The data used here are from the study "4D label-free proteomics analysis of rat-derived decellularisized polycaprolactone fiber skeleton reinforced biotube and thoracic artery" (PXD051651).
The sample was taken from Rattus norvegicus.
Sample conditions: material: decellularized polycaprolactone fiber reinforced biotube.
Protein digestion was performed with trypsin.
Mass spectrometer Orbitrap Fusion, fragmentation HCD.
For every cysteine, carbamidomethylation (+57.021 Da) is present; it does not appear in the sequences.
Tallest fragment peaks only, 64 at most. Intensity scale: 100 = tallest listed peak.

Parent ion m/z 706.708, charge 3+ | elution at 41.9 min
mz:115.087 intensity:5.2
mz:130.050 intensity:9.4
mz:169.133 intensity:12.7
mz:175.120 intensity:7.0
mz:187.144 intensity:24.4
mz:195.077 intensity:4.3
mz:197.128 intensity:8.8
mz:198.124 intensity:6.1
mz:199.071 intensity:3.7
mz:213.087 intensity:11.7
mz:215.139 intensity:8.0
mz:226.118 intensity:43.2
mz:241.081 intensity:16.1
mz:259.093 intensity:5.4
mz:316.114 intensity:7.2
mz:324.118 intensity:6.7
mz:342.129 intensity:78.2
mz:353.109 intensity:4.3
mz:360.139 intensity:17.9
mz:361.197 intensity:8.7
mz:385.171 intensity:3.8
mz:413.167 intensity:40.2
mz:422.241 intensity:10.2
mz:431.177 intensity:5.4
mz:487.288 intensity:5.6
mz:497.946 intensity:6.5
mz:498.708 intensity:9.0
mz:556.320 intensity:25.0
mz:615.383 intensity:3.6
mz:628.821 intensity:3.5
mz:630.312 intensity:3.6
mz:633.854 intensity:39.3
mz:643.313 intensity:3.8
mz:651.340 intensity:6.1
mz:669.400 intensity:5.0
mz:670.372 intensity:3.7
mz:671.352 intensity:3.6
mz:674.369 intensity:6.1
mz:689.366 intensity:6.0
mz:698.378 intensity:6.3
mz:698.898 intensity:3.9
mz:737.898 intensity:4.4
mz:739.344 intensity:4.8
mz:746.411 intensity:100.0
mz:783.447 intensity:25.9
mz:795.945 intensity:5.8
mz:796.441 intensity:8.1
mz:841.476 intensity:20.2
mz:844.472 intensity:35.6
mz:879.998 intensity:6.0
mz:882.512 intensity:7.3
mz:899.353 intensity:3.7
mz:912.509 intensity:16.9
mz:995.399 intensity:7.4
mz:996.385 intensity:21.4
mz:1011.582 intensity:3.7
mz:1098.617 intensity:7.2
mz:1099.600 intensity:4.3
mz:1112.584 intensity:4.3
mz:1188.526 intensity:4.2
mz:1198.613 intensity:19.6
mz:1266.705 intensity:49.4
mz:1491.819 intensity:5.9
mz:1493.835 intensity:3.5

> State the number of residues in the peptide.
21 residues.

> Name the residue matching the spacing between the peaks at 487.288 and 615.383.
Taking the difference yields 128.095, in agreement with lysine (K), residue mass 128.095.

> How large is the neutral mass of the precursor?
2117.102 Da [(m/z − 1.00728) × 3].

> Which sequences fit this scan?
[Acetyl]-SETAPVPQPASVAPEKPAATK [99%]

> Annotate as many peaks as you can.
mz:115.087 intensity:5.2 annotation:unknown
mz:130.050 intensity:9.4 annotation:b1
mz:169.133 intensity:12.7 annotation:int. PV-CO
mz:175.120 intensity:7.0 annotation:unknown
mz:187.144 intensity:24.4 annotation:unknown
mz:195.077 intensity:4.3 annotation:unknown
mz:197.128 intensity:8.8 annotation:int. PV
mz:198.124 intensity:6.1 annotation:int. PQ-CO
mz:199.071 intensity:3.7 annotation:unknown
mz:213.087 intensity:11.7 annotation:unknown
mz:215.139 intensity:8.0 annotation:unknown
mz:226.118 intensity:43.2 annotation:int. PQ
mz:241.081 intensity:16.1 annotation:b2-H2O
mz:259.093 intensity:5.4 annotation:b2
mz:316.114 intensity:7.2 annotation:unknown
mz:324.118 intensity:6.7 annotation:unknown
mz:342.129 intensity:78.2 annotation:b3-H2O
mz:353.109 intensity:4.3 annotation:unknown
mz:360.139 intensity:17.9 annotation:b3
mz:361.197 intensity:8.7 annotation:unknown
mz:385.171 intensity:3.8 annotation:unknown
mz:413.167 intensity:40.2 annotation:b4-H2O
mz:422.241 intensity:10.2 annotation:int. PVPQ
mz:431.177 intensity:5.4 annotation:b4
mz:487.288 intensity:5.6 annotation:y5
mz:497.946 intensity:6.5 annotation:unknown
mz:498.708 intensity:9.0 annotation:unknown
mz:556.320 intensity:25.0 annotation:unknown
mz:615.383 intensity:3.6 annotation:y6
mz:628.821 intensity:3.5 annotation:unknown
mz:630.312 intensity:3.6 annotation:unknown
mz:633.854 intensity:39.3 annotation:y13(2+)
mz:643.313 intensity:3.8 annotation:unknown
mz:651.340 intensity:6.1 annotation:unknown
mz:669.400 intensity:5.0 annotation:unknown
mz:670.372 intensity:3.7 annotation:unknown
mz:671.352 intensity:3.6 annotation:unknown
mz:674.369 intensity:6.1 annotation:unknown
mz:689.366 intensity:6.0 annotation:y14-NH3(2+)
mz:698.378 intensity:6.3 annotation:unknown
mz:698.898 intensity:3.9 annotation:unknown
mz:737.898 intensity:4.4 annotation:y15-NH3(2+)
mz:739.344 intensity:4.8 annotation:unknown
mz:746.411 intensity:100.0 annotation:y15(2+)
mz:783.447 intensity:25.9 annotation:unknown
mz:795.945 intensity:5.8 annotation:y16(2+)
mz:796.441 intensity:8.1 annotation:y16(2+)+i
mz:841.476 intensity:20.2 annotation:y8
mz:844.472 intensity:35.6 annotation:y17(2+)
mz:879.998 intensity:6.0 annotation:y18(2+)
mz:882.512 intensity:7.3 annotation:unknown
mz:899.353 intensity:3.7 annotation:unknown
mz:912.509 intensity:16.9 annotation:y9
mz:995.399 intensity:7.4 annotation:unknown
mz:996.385 intensity:21.4 annotation:unknown
mz:1011.582 intensity:3.7 annotation:y10
mz:1098.617 intensity:7.2 annotation:y11
mz:1099.600 intensity:4.3 annotation:unknown
mz:1112.584 intensity:4.3 annotation:unknown
mz:1188.526 intensity:4.2 annotation:unknown
mz:1198.613 intensity:19.6 annotation:unknown
mz:1266.705 intensity:49.4 annotation:y13
mz:1491.819 intensity:5.9 annotation:y15
mz:1493.835 intensity:3.5 annotation:unknown

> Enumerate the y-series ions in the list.
y5, y6, y8, y9, y10, y11, y13, y15, y16, y17 and y18.

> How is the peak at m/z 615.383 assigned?
The peak at m/z 615.383 is assigned to y6, which represents the last 6 residues (KPAATK), charge 1+.

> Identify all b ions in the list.
b1, b2, b3 and b4.

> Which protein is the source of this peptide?
Histone H1.1 (H1-1, D4A3K5), residues 2 to 22.